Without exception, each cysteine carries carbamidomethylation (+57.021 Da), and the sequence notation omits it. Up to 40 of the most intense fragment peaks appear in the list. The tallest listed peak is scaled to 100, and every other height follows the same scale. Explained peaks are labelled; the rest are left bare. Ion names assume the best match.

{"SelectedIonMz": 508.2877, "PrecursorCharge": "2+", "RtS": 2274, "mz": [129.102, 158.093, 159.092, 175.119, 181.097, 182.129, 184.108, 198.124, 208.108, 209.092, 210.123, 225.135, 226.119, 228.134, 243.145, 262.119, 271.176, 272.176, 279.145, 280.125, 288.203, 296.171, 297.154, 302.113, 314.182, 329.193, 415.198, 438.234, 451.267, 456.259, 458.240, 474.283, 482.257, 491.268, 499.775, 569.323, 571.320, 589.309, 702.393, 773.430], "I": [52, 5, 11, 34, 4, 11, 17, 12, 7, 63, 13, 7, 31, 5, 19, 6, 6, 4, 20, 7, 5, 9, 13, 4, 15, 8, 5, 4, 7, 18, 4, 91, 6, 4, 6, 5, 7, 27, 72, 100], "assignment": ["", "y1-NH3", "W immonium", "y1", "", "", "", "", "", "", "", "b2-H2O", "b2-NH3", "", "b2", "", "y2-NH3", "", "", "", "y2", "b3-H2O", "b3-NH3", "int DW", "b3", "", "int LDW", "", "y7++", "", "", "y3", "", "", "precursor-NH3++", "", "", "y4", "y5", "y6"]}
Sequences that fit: {"NKALDWLR": "near certain, 99%"}
Molecular formula: C46H74N14O12 | Theoretical neutral mass: 1014.5611 Da | Cleavages seen: 7 of 7 | Stretches of unproven order: none

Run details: organism=Homo sapiens. Proteins were subjected to digestion with trypsin. Precursors were fragmented using HCD.